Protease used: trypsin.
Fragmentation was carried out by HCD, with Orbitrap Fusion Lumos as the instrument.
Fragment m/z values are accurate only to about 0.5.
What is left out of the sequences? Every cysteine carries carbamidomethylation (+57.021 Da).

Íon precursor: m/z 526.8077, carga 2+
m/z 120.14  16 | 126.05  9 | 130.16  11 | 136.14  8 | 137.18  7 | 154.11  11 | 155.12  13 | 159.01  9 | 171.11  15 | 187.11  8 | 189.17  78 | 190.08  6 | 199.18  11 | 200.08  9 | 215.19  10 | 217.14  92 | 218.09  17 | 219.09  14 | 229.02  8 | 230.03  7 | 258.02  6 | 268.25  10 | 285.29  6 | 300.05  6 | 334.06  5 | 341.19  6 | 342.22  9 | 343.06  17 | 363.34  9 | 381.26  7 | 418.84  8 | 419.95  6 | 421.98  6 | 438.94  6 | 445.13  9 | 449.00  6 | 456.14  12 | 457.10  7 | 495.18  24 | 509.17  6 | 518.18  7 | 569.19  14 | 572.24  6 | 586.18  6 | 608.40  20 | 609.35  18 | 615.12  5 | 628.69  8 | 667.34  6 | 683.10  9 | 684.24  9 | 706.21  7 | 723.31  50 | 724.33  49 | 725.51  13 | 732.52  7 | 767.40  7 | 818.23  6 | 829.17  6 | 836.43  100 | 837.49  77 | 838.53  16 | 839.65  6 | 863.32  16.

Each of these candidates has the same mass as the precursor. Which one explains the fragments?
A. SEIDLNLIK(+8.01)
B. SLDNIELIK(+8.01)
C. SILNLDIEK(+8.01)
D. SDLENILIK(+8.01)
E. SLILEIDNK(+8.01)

It is A, SEIDLNLIK(+8.01). The counts of b and y ions that match are 10 for A, 3 for B, 1 for C, 5 for D and 1 for E.

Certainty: firm
Fragment ions:
ion	m/z
y1	155.12
a2	189.17
b2-18	199.18
b2	217.14
y2	268.25
y3-18	363.34
y3	381.26
y7^2+	418.84
b4	445.13
y4	495.18
y5	608.40
y6	723.31
b7-18	767.40
y7	836.43